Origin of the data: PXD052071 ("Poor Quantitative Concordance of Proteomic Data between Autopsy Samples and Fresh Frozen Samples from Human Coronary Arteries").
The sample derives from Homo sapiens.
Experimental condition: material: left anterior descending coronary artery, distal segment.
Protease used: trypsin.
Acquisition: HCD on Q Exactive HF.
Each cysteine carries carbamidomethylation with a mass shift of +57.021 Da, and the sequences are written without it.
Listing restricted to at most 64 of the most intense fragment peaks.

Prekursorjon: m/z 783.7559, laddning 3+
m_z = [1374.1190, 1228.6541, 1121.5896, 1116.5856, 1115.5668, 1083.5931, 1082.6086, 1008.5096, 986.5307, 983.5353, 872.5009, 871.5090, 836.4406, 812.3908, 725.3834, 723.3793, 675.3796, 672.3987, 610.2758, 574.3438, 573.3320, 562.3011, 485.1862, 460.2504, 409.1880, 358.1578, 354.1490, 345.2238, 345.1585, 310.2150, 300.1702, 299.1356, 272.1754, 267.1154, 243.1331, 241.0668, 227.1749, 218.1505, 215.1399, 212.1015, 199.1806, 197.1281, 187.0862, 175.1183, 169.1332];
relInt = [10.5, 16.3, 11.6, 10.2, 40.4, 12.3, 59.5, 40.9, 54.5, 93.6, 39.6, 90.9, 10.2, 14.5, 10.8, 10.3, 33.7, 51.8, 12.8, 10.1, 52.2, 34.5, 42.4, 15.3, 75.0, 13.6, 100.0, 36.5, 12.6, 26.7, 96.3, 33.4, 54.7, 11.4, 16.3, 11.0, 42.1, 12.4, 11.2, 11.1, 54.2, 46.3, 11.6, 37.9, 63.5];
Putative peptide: LWVDPNSPVLLEDPVLCALAK
Chance of being right: 99%
Mass error: +0.4 ppm
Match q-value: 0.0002
Protein match: Aldo-keto reductase family 1 member C4 (AKR1C4, P17516)
Protein positions: 226-246
Protein's organism: Homo sapiens
Observed mass: 2348.246 Da
Order not shown by the fragments: L1-W2, V3-S7, P8-V9, P14-V15, C17-L19, A20-K21
Ions assigned: 218.1505 -> y2, 272.1754 -> a2, 299.1356 -> internal PNS, 300.1702 -> b2, 345.1585 -> internal LCA, 358.1578 -> internal LED, 562.3011 -> y5, 675.3796 -> y6, 812.3908 -> b7, 871.5090 -> y8, 986.5307 -> y9, 1008.5096 -> b9, 1115.5668 -> y10, 1121.5896 -> b10, 1228.6541 -> y11